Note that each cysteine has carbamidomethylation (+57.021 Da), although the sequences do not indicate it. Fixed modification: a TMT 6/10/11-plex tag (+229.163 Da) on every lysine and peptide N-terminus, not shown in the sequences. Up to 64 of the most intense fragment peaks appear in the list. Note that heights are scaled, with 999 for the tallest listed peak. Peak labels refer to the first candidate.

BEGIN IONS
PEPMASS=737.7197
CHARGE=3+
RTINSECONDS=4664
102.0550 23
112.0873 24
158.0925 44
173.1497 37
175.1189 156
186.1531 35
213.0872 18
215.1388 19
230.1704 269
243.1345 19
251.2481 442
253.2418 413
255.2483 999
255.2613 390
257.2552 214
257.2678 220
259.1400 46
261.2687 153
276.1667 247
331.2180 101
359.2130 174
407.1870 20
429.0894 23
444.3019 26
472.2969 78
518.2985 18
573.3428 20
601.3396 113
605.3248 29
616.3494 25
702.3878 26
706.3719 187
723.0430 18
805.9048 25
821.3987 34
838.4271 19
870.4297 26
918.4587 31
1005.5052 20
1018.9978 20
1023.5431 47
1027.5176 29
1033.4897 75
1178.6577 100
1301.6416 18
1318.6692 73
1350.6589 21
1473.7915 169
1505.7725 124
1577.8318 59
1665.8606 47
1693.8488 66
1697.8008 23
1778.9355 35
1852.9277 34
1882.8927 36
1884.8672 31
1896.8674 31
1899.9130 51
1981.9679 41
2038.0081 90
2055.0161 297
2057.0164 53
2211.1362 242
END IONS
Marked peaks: [(175.1189, "y1"), (276.1667, "y2"), (518.2985, "y4"), (605.3248, "y5"), (706.3719, "y6"), (821.3987, "y7"), (1178.6577, "y8"), (805.9048, "y12++"), (870.4297, "y13++"), (1852.9277, "y14"), (359.2130, "b1"), (472.2969, "b2"), (601.3396, "b3"), (702.3878, "b4"), (918.4587, "b6"), (1033.4897, "b7"), (1505.7725, "b9"), (1693.8488, "b11"), (158.0925, "y1-NH3"), (259.1400, "y2-NH3"), (838.4271, "b11-H2O++"), (331.2180, "a1"), (444.3019, "a2"), (573.3428, "a3"), (1665.8606, "a11"), (2211.1362, "precursor"), (102.0550, "imm. E"), (112.0873, "imm. R-NH3"), (230.1704, "cleaved tag")]
Peptide call: EIETSEDKDTSLETR - 0.99
Modifications: only the fixed ones
Chemical formula: C86[13C]8H157N21[15N]2O37
Monoisotopic mass: 2210.1320 Da
Error: +2.4 ppm
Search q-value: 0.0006

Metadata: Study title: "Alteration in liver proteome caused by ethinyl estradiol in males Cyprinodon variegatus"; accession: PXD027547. Species of origin: Cyprinodon variegatus. Liver proteins extracted in urea/thiourea/CHAPS by sonication, acetone precipitated, trypsin digested, TMT10-plex labelled, pooled, high-pH reversed-phase fractionated into 8 fractions; nanoLC (EASY-nLC) ESI-MS/MS on LTQ Orbitrap Elite. Conditions of this sample: run type: fraction series; material: liver; sex: male; TMT mix: 5 ethinyl estradiol 100 ng/L pools and 5 solvent control (DMSO) pools; time: 7 days exposure. The sample was digested using trypsin. MS/MS acquired on LTQ Orbitrap Elite.